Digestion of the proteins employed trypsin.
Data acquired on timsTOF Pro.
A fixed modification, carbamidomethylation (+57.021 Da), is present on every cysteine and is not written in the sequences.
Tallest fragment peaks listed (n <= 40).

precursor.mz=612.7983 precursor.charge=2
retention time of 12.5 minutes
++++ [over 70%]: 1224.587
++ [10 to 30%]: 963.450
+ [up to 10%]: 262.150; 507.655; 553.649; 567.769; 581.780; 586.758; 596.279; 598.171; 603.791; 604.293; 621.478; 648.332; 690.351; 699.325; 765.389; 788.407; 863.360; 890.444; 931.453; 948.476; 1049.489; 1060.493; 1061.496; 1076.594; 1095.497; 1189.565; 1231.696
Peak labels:
- y2, 262.15
- y9, 948.48
- b6, 690.35
- b9, 963.45
- y9-NH3, 931.45
- y10-NH3, 1060.49
- precursor-H2O++, 603.79
- precursor-NH3++, 604.29
- y10-NH3 isotope, 1061.50
Match: FEGSLRGTDSR
Posterior probability: 90%
Calculated mass: 1223.5895 Da; Bonds covered: 3 of 10; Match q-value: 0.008; Neutral mass: 1223.582 Da; Order not fixed by the main ion series: F1-E2, G3-R6, G7-D9, S10-R11